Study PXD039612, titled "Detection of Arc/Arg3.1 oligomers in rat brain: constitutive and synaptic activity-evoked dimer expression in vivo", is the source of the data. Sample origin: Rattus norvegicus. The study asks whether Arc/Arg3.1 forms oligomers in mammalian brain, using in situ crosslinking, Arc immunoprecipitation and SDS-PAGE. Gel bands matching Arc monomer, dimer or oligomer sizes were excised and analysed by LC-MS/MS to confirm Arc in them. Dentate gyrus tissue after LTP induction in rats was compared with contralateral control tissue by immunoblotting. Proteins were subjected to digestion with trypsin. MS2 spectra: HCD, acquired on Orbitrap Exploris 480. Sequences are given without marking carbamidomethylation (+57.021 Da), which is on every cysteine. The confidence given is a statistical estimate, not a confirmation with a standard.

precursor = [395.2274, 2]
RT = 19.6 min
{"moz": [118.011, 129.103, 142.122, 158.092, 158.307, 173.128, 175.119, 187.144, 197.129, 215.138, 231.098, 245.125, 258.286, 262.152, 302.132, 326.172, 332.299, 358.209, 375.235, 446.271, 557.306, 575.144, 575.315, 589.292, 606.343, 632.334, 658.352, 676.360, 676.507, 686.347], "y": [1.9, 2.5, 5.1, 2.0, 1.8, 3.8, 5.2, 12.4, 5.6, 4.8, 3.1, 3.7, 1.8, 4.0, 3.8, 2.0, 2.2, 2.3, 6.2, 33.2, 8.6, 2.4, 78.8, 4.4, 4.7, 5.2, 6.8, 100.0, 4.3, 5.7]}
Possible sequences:
1. ITEALSR, high
Molecular formula: C33H60N10O12; Calculated mass: 788.4392 Da; Bonds covered: 6 of 6; Precursor neutral mass: 788.440 Da
Fragment matches:
y6: 676.360
y5: 575.315
y4: 446.271
a2: 187.144
y5-H2O: 557.306
y6-H2O: 658.352
y3: 375.235
b2-H2O: 197.129
y1: 175.119
b2: 215.138
y2: 262.152
internal TEA: 302.132
y2-NH3: 245.125
internal TE: 231.098
y3-NH3: 358.209
y1-NH3: 158.092
b3-H2O: 326.172